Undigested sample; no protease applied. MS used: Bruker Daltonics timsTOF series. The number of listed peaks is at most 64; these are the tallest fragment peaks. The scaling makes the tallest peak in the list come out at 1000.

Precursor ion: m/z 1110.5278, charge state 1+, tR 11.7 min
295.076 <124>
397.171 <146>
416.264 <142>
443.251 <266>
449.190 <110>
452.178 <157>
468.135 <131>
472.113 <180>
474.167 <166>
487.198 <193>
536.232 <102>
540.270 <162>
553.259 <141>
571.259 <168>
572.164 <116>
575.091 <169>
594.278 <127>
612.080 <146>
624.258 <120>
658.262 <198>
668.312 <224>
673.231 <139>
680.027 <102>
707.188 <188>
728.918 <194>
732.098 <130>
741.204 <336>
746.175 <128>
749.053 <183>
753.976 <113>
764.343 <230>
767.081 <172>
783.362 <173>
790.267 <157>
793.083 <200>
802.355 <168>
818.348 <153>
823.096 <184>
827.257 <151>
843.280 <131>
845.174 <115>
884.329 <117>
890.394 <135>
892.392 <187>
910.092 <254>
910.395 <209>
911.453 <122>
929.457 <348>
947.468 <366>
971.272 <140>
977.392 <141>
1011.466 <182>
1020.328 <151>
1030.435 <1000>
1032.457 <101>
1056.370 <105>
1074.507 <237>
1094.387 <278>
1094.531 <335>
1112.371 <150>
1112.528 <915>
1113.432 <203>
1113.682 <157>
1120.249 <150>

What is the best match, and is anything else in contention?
{"VTEIDQDKY": 0.99}

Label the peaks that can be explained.
b4: 443.251
y4-NH3: 536.232
b5-H2O: 540.270
y4: 553.259
y6-NH3: 764.343
b7-H2O: 783.362
y7-H2O: 892.392
y7: 910.395
b8-H2O: 911.453
b8: 929.457
y8: 1011.466